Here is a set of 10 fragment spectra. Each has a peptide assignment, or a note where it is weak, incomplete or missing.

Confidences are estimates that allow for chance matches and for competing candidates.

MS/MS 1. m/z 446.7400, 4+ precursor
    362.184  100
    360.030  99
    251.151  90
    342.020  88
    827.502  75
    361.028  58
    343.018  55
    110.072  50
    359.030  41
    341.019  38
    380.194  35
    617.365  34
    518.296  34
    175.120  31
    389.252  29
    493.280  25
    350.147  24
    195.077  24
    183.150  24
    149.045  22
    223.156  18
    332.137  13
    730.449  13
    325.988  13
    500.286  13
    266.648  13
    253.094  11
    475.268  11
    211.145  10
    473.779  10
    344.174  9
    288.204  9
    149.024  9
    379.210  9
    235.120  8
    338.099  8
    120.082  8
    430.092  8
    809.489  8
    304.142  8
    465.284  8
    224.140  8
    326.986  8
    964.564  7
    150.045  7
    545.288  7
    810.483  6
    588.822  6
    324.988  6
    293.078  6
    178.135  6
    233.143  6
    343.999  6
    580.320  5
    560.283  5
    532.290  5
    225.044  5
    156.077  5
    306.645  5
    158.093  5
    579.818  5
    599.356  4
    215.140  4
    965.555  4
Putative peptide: HLEIN(+0.98)PDHPIVETLR [95%]
Elemental formula: C79H126N22O25
Theoretical neutral mass: 1782.9264 Da
Explained intensity: 55%
Backbone bonds with an ion: 12 of 14
Organism: Homo sapiens
Assigned peaks: y1+ 175.120, y2+ 288.204, y3+ 389.252, y4+ 518.296, y5+ 617.365, y6+ 730.449, y7+ 827.502, y8+ 964.564, y10++ 588.822, b2+ 251.151, b3+ 380.194, b4+ 493.280, y1-NH3+ 158.093, y4-H2O+ 500.286, y5-H2O+ 599.356, y7-H2O+ 809.489, y7-NH3+ 810.483, y8-H2O++ 473.779, y10-H2O++ 579.818, b2-H2O+ 233.143, b3-H2O+ 362.184, b4-H2O+ 475.268, a2+ 223.156, a4+ 465.284, internal PI-CO 183.150, internal PI 211.145, internal TL 215.140, internal HP 235.120, internal DH 253.094, internal PDH 350.147, internal PDHPI 560.283, imm H 110.072, y10-H2O++ iso1 580.320

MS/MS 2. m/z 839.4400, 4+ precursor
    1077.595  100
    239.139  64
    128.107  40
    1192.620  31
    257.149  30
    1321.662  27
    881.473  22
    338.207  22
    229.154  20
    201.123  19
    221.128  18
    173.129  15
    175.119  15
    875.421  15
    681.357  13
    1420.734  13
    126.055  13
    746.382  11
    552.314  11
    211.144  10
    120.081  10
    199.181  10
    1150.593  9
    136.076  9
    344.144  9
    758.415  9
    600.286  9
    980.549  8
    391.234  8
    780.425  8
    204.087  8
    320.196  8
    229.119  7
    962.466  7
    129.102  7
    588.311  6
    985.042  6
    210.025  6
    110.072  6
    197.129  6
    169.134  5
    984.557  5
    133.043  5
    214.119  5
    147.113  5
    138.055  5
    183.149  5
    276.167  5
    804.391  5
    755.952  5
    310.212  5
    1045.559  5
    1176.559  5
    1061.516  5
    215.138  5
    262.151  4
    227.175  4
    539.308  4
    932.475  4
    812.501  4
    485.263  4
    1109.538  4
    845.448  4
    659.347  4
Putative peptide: IVIN(+0.98)RARVEC(+57.02)QSHRLTVEDPVTVEYITR [40%]; else IVINRARVEC(+57.02)Q(+0.98)SHRLTVEDPVTVEYITR [25%]; else IVINRARVEC(+57.02)QSHRLTVEDPVTVEYITR via the M+1 peak [25%]
Organism: Homo sapiens
Assigned peaks, taking the likeliest candidate: y1+ 175.119, y2+ 276.167, y4+ 552.314, y5+ 681.357, y6+ 780.425, y7+ 881.473, y8+ 980.549, y9+ 1077.595, y10+ 1192.620, y11+ 1321.662, y12+ 1420.734, internal VED 344.144, imm H 110.072, imm C(cam) 133.043, imm Y 136.076

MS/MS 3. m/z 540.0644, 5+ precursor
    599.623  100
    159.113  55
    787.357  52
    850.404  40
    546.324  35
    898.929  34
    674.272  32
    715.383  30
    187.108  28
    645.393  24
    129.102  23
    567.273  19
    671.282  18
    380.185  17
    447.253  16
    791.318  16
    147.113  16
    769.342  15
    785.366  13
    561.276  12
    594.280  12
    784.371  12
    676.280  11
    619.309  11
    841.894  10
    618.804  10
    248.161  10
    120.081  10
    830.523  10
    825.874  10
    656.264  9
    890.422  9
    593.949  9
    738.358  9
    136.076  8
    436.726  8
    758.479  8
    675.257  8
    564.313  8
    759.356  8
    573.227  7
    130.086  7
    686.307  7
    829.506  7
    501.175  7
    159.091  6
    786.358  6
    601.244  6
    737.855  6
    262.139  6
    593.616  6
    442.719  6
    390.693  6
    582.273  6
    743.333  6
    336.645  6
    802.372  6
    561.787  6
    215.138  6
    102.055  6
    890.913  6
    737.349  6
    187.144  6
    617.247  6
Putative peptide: LGERDDTIPPEYRHLLDDNGQDK [90%]
Elemental formula: C114H178N34O42
Theoretical neutral mass: 2695.2838 Da
Explained intensity: 42%
Backbone bonds with an ion: 8 of 22
Organism: Homo sapiens
Assigned peaks: y1+ 147.113, y2+ 262.139, y7+ 791.318, y12++ 737.349, y14++ 850.404, y14+++ 567.273, y15++ 898.929, y15+++ 599.623, b6+ 686.307, b7+ 787.357, y1-H2O+ 129.102, y1-NH3+ 130.086, y14-NH3++ 841.894, y15-NH3++ 890.422, b7-H2O+ 769.342, imm E 102.055, imm Y 136.076, y12++ iso1 737.855, y12++ iso2 738.358

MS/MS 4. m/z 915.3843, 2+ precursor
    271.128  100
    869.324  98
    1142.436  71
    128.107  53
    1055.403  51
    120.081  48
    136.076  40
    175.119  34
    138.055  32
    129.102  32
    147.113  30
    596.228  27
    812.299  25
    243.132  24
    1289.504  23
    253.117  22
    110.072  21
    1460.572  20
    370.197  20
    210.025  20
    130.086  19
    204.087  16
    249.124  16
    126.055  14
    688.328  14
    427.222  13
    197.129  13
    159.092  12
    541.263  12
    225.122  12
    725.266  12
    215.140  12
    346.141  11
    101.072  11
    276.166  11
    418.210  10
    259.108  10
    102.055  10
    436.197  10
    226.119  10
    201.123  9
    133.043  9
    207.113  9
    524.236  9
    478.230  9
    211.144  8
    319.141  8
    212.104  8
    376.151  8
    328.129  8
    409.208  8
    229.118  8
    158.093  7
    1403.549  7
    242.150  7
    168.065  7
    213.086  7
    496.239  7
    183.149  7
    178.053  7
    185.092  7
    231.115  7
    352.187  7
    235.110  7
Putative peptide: (+42.01)-LDVGNFSWGSEC(+57.02)C(+57.02)TR [99%]
Elemental formula: C76H112N22O27S2
Theoretical neutral mass: 1828.7509 Da
Explained intensity: 65%
Backbone bonds with an ion: 13 of 14
Organism: Homo sapiens
Assigned peaks: y1+ 175.119, y2+ 276.166, y3+ 436.197, y4+ 596.228, y5+ 725.266, y6+ 812.299, y7+ 869.324, y8+ 1055.403, y9+ 1142.436, y10+ 1289.504, y11+ 1403.549, y12+ 1460.572, b2+ 271.128, b3+ 370.197, b4+ 427.222, b5+ 541.263, b6+ 688.328, y1-NH3+ 158.093, b2-H2O+ 253.117, b3-H2O+ 352.187, b4-H2O+ 409.208, b5-NH3+ 524.236, a1+ 128.107, a2+ 243.132, internal FS-CO 207.113, internal FS 235.110, internal GNF 319.141, internal VGNF 418.210, imm E 102.055, imm F 120.081, imm C(cam) 133.043, imm W 159.092

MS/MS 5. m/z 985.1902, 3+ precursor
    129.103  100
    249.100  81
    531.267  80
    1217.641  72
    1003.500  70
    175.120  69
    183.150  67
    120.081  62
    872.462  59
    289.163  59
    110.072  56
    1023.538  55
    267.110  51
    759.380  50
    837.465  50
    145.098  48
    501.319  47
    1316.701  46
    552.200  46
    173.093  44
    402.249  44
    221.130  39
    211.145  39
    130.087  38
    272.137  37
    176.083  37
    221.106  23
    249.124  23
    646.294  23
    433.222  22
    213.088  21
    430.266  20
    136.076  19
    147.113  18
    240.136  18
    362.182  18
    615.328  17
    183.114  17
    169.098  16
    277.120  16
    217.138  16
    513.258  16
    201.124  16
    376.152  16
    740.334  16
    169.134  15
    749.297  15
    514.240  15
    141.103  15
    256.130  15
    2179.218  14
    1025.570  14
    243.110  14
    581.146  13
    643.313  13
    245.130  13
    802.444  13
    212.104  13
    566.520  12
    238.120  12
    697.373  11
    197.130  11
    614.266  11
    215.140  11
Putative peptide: GPNDALLRWPFNQKVTLMLLDQNNR [90%]
Elemental formula: C131H209N39O37S
Theoretical neutral mass: 2952.5392 Da
Explained intensity: 38%
Backbone bonds with an ion: 11 of 24
Organism: Homo sapiens
Assigned peaks: y1+ 175.120, y2+ 289.163, y4+ 531.267, y5+ 646.294, y6+ 759.380, y7+ 872.462, y8+ 1003.500, y10+ 1217.641, y11+ 1316.701, b8+ 837.465, b9+ 1023.538, y2-NH3+ 272.137, y4-H2O+ 513.258, y4-NH3+ 514.240, internal PFNQK 615.328, imm F 120.081

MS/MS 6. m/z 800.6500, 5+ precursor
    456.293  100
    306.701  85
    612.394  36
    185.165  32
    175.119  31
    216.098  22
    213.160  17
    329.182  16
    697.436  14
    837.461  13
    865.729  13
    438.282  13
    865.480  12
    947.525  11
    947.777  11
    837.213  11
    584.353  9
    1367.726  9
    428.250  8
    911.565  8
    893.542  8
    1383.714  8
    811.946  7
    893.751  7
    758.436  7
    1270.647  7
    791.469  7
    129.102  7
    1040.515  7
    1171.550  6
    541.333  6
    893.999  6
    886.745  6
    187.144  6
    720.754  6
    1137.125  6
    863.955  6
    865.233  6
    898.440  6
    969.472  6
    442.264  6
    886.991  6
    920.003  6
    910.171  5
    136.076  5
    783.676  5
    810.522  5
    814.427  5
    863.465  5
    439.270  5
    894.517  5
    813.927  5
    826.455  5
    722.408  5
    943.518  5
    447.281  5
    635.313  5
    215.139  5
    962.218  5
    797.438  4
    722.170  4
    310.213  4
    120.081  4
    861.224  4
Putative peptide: RIVSQLLTLMDGLKQRAHVIVMAATNRPNSIDPALR via the M+1 peak [85%]
Elemental formula: C173H301N55O49S2
Theoretical neutral mass: 3997.2194 Da
Explained intensity: 37%
Backbone bonds with an ion: 10 of 35
Organism: Homo sapiens
Assigned peaks: y1+ 175.119, y15++ 813.927, y16++ 863.465, y17++ 920.003, y25+++ 910.171, b4+ 456.293, b5+ 584.353, b6+ 697.436, b7+ 810.522, b8+ 911.565, b19+++ 720.754, b20+++ 758.436, b21+++ 791.469, b4-H2O+ 438.282, b4-NH3+ 439.270, b8-H2O++ 447.281, internal SQL 329.182, internal IVSQ 428.250, internal SQLL 442.264, y15++ iso1 814.427

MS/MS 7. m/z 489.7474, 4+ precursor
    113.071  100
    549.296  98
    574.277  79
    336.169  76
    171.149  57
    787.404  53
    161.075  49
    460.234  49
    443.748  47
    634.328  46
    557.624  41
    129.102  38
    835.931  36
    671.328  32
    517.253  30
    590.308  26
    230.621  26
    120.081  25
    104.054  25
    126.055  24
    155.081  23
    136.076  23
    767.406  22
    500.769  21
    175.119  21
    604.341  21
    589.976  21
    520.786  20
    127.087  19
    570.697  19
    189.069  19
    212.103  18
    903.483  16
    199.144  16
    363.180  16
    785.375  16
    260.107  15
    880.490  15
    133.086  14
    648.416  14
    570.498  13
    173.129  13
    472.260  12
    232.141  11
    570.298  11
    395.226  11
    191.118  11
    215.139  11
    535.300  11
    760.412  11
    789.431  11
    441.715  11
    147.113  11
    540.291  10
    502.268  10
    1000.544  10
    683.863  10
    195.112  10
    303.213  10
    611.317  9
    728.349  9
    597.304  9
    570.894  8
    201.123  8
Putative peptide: GMPPPLRGGPGGPGGPGGPMGR [99%]
Elemental formula: C83H134N28O23S2
Theoretical neutral mass: 1954.9618 Da
Explained intensity: 48%
Backbone bonds with an ion: 13 of 21
Organism: Homo sapiens
Assigned peaks: y1+ 175.119, y2+ 232.141, y3+ 363.180, y4+ 460.234, y4++ 230.621, y5+ 517.253, y6+ 574.277, y7+ 671.328, y7++ 336.169, y8+ 728.349, y9+ 785.375, y10++ 441.715, y18++ 787.404, y19++ 835.931, y19+++ 557.624, y20+++ 589.976, b2+ 189.069, b15-H2O++ 634.328, a2+ 161.075, internal GP-CO 127.087, internal GP 155.081, internal PP 195.112, internal GGP 212.103, imm M 104.054, y20+++ iso1 590.308

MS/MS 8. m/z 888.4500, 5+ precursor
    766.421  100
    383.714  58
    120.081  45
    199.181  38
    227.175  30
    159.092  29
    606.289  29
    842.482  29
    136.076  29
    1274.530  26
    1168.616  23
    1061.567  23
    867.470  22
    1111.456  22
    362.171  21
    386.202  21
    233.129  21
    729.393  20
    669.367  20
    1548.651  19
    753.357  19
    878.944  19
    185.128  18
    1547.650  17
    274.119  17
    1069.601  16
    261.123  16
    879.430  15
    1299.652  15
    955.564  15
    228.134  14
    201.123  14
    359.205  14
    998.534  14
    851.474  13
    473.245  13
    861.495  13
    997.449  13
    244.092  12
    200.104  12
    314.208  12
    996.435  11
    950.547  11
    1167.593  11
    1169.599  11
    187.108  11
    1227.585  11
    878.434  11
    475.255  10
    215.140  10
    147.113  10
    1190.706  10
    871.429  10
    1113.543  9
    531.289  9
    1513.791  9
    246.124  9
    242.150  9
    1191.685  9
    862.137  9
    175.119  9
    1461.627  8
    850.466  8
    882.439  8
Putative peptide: THLYTLILNPDNSFEILVDQSVVNSGN(+0.98)LLNDMTPPVNPSR [25%]; else THLYTLILNPDN(+0.98)SFEILVDQSVVNSGNLLNDMTPPVNPSR [25%]; else THLYTLILNPDNSFEILVDQSVVN(+0.98)SGNLLNDMTPPVNPSR [20%]; else THLYTLILNPDNSFEILVDQ(+0.98)SVVNSGNLLNDMTPPVNPSR [10%]
Assigned peaks, taking the likeliest candidate: y1+ 175.119, y3+ 359.205, y4+ 473.245, y6+ 669.367, y7+ 766.421, y7++ 383.714, y8+ 867.470, y10+ 1113.543, y11+ 1227.585, b6+ 729.393, b7+ 842.482, b8+ 955.564, b9+ 1069.601, b15-NH3++ 871.429, imm F 120.081, imm Y 136.076

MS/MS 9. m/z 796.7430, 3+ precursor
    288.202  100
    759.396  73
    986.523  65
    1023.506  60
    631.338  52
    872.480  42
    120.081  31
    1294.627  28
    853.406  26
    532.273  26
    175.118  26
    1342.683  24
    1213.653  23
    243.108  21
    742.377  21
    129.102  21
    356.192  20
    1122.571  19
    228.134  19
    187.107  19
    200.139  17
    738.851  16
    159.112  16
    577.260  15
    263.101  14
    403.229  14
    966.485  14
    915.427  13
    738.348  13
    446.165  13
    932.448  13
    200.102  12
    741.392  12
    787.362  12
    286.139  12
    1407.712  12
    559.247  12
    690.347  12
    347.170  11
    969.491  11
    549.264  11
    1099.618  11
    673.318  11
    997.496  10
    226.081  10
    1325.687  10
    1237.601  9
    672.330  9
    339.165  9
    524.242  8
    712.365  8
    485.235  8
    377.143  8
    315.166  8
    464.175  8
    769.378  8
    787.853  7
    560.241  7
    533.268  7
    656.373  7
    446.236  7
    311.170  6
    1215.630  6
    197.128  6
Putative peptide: FDNSLINQIENLNIQVEDIR via the M+1 peak [90%]
Elemental formula: C103H167N29O36
Theoretical neutral mass: 2386.2129 Da
Explained intensity: 64%
Backbone bonds with an ion: 17 of 19
Organism: Homo sapiens
Assigned peaks: y1+ 175.118, y2+ 288.202, y3+ 403.229, y4+ 532.273, y5+ 631.338, y6+ 759.396, y7+ 872.480, y8+ 986.523, y9+ 1099.618, y10+ 1213.653, y11+ 1342.683, b2+ 263.101, b3+ 377.143, b4+ 464.175, b5+ 577.260, b6+ 690.347, b8+ 932.448, y6-H2O+ 741.392, y6-NH3+ 742.377, y8-NH3+ 969.491, b4-H2O+ 446.165, b5-H2O+ 559.247, b6-H2O+ 672.330, b6-NH3+ 673.318, b7-NH3+ 787.362, a5+ 549.264, internal IN-CO 200.139, internal IN 228.134, internal NQ 243.108, internal NSL 315.166, internal INQ 356.192, internal NQIE 485.235, imm F 120.081

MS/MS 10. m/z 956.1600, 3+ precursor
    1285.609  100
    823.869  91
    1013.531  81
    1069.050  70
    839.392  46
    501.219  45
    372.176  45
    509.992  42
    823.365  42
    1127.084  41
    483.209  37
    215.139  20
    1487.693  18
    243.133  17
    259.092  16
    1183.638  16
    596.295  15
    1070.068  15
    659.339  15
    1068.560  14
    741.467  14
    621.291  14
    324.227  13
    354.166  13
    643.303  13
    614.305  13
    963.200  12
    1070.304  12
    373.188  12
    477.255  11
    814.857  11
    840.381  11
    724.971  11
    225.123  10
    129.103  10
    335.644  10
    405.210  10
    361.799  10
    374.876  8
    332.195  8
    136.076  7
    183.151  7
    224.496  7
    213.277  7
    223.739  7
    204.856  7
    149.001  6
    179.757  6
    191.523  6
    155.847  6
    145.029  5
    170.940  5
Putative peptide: (+43.01)-NLDVQLLDTKRQLDTETN(+0.98)LHLNTK [15%]; else (+43.01)-NLDVQ(+0.98)LLDTKRQLDTETNLHLNTK [15%]; else (+43.01)-NLDVQLLDTKRQ(+0.98)LDTETNLHLNTK [10%]; else (+43.01)-NLDVQLLDTKRQLDTETNLHLN(+0.98)TK [5%]
Assigned peaks, taking the likeliest candidate: b10+ 1183.638, y1-H2O+ 129.103

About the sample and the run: Sample organism: Homo sapiens. Cleavage enzyme: trypsin. Ion dissociation was performed by HCD.